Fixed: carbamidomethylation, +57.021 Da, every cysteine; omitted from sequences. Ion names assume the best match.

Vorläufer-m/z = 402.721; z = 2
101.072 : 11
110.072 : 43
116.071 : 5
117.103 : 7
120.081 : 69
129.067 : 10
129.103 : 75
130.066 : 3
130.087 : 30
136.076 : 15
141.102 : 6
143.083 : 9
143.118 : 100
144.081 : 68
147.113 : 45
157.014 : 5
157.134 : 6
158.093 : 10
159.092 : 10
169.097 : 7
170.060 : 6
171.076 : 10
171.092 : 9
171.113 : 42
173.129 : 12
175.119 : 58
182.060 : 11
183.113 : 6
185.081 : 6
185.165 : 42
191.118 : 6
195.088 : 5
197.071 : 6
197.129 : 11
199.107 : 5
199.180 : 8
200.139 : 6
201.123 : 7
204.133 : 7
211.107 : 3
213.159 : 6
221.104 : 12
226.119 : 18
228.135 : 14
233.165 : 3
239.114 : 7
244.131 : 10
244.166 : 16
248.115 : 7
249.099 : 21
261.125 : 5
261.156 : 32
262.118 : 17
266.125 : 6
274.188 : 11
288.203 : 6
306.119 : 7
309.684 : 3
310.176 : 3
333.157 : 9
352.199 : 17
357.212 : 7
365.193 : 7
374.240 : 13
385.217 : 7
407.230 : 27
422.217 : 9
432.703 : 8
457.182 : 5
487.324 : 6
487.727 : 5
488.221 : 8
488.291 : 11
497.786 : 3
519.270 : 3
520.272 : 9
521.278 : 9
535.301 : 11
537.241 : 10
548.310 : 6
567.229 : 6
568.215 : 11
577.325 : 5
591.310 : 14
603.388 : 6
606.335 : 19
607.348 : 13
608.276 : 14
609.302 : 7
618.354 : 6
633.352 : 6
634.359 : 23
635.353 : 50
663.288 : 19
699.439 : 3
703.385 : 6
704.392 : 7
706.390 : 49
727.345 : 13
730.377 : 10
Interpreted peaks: y1 175.119, y3 422.217, y4 535.301, y5 606.335, y6 703.385, y6++ 352.199, b2 199.107, y1-NH3 158.093, a2 171.113, W immonium 159.092
Best match: TPALW[Trp->Kynurenin]GR
Confidence: 40%
Runners-up: QVSDLNK isolated at M+1 (5%)
Precursor neutral mass: 803.427 Da

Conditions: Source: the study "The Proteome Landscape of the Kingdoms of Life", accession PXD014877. Conditions of this sample: organism: Gallus gallus; fraction: high-pH fraction 7. Protein cleavage by trypsin. Which instrument and fragmentation? Q Exactive and HCD.